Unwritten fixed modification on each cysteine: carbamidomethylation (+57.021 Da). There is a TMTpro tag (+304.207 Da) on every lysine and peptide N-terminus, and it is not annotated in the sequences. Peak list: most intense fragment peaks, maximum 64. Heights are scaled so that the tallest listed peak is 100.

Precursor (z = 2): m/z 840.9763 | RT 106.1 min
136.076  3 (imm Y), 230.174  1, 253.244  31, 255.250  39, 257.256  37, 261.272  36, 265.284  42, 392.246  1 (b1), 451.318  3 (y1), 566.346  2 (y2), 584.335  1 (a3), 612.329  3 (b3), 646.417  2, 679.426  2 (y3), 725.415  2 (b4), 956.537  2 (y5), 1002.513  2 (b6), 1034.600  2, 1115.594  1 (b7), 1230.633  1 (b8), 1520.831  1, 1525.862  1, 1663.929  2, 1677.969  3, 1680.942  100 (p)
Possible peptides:
1. SGYINYLDK: 0.90
Molecular formula: C65[13C]14H123N13[15N]4O22; Monoisotopic mass: 1679.9380 Da; Mass error: +0.0 ppm; Matched intensity: 39%; Observed mass: 1679.938 Da; Cleavage: one end was not made by the enzyme; Residues the ladder does not order: G2-Y3, N5-Y6

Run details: The biological material was derived from Cricetulus griseus. The protease here was trypsin. Instrument = timsTOF Pro.